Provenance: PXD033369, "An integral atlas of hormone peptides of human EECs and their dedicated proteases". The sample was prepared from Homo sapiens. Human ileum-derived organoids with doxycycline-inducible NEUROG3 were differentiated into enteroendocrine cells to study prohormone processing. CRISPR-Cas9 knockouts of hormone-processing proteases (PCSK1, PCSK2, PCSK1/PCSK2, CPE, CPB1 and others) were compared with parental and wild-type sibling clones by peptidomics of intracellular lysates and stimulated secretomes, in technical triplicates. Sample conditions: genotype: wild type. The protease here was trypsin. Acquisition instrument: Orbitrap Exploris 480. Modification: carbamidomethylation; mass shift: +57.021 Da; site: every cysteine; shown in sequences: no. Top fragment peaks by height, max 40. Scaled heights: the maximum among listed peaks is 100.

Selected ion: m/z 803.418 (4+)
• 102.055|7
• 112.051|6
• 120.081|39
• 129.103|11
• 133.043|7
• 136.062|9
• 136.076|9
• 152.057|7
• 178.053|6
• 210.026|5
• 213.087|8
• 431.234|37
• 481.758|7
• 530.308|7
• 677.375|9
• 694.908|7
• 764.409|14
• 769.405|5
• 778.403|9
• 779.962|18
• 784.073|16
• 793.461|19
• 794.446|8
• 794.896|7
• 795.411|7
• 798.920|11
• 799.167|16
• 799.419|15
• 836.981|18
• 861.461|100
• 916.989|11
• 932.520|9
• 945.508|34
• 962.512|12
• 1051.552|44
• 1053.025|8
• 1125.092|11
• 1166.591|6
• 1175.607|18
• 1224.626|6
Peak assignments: 120.081: immonium F, 133.043: immonium C(cam), 213.087: internal-DP, 431.234: y8^2, 481.758: y9^2, 530.308: y5, 677.375: y6, 694.908: b12^2, 764.409: y7, 779.962: b14^2, 784.073: b21^3, 793.461: b7, 798.920: precursor-18^4, 799.167: precursor-17^4, 799.419: precursor-17^4 iso1, 836.981: b15^2, 861.461: y8, 916.989: b16^2, 945.508: b17^2, 962.512: y9, 1051.552: b19^2, 1125.092: b20^2, 1166.591: b21-18^2, 1175.607: b21^2
Leading candidate: TPLRPLDPTRLQGINCGPDFTPSFANLGR, fairly high
Modifications: only the fixed ones
Calculated mass: 3209.6404 Da
Taxon: Homo sapiens
Measured neutral mass: 3209.643 Da
Order taken from the database: T1-D7, P8-Q12, G13-I14, P18-D19, A25-R29